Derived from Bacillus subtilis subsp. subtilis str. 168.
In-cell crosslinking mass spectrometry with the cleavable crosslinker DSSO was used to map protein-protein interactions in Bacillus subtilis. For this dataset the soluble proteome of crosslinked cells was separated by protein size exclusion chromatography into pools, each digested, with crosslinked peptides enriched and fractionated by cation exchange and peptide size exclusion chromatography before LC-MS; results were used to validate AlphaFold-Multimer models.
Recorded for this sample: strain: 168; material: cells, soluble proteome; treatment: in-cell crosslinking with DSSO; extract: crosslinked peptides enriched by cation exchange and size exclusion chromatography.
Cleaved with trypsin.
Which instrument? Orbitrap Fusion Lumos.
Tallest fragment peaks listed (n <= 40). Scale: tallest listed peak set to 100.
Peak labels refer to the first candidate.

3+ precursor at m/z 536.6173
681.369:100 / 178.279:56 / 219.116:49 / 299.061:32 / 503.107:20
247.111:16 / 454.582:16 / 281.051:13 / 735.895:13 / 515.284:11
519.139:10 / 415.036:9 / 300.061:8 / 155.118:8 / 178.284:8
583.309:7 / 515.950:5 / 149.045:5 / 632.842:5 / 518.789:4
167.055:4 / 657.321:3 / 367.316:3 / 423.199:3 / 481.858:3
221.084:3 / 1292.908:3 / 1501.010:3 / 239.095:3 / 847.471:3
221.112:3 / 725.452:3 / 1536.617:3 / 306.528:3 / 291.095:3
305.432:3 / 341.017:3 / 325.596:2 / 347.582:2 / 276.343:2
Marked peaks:
- a(2), 219.116
- b(2), 247.111
- y(11)³⁺, 454.582
- prec-CH4SO³⁺, 515.284
- y(8)²⁺, 518.789
- y(9)²⁺, 583.309
- y(10)²⁺, 632.842
- y(11)²⁺, 681.369
ID: M[Oxidation]VPVETVFNRFPR
Chance of being right: 90%
Also possible: none
PTMs: oxidation on M1
Chemical formula: C73H114N20O19S
Theoretical neutral mass: 1606.8290 Da
Precursor error: +0.7 ppm
Organism: Bacillus subtilis
Precursor neutral mass: 1606.830 Da
Order not fixed by the main ion series: M1-V2, T6-R13